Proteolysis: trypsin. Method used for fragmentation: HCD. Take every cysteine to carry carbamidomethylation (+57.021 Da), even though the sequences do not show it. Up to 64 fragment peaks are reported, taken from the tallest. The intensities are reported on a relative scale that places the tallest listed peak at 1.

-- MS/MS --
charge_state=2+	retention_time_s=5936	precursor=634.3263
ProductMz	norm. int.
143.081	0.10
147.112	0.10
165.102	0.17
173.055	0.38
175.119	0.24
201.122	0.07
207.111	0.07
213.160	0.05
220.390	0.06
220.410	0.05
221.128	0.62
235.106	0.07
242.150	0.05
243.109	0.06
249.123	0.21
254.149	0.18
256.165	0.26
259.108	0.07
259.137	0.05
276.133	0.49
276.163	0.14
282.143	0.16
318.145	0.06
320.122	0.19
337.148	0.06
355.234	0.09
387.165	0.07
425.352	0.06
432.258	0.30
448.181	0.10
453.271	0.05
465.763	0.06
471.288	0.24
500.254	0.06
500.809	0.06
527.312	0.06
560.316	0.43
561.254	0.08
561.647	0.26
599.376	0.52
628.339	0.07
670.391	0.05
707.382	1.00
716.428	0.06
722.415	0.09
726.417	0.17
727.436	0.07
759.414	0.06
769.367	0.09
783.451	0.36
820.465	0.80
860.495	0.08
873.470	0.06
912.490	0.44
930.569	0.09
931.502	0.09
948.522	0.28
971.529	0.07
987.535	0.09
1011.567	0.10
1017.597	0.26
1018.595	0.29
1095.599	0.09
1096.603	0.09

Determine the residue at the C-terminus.
Arginine (R).

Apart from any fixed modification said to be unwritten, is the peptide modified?
Yes, it is modified: carbamylation on the N-terminus.

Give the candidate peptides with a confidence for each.
(carb)-EFQLFQGVTR
Posterior probability: 99%
Could also be: n/a

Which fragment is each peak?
[(175.119, "y1 +R"), (276.163, "y2 +T"), (432.258, "y4 +GV"), (560.316, "y5 +Q"), (707.382, "y6 +F"), (820.465, "y7 +L"), (948.522, "y8 +Q"), (1095.599, "y9 +F"), (173.055, "b1 +(carb)-E"), (320.122, "b2 +F"), (448.181, "b3 +Q"), (259.137, "y2-NH3"), (931.502, "y8-NH3"), (465.763, "y8-H2O^2+"), (1096.603, "y9 isotope")]

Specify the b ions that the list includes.
b1, b2 and b3.

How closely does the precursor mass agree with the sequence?
The computed m/z is 634.3251; the error is therefore +1.9 ppm.